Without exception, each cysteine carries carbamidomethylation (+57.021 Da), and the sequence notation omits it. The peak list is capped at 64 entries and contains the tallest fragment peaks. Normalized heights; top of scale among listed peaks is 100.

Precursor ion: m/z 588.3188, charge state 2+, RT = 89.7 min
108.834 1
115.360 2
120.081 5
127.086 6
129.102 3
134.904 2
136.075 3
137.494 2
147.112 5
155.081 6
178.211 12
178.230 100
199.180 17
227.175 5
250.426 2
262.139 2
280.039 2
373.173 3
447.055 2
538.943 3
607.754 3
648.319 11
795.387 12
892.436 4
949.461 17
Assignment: LLGPFGSLEDK (99%)
Formula: C54H86N12O17
Calculated monoisotopic mass: 1174.6234 Da
Error: -0.3 ppm
Explained intensity: 36%
Cleavages seen: 6 of 10
Order not shown by the fragments: G6-E9
Peaks accounted for: 120.08 -> Imm-F, 129.10 -> y1-H2O, 147.11 -> y1, 199.18 -> a2, 227.18 -> b2, 262.14 -> y2, 373.17 -> y3-H2O, 648.32 -> y6, 795.39 -> y7, 892.44 -> y8, 949.46 -> y9

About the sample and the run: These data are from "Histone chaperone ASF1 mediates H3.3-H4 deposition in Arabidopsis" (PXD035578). Origin (species): Arabidopsis thaliana. The sample was digested using trypsin. The method of fragmentation was HCD.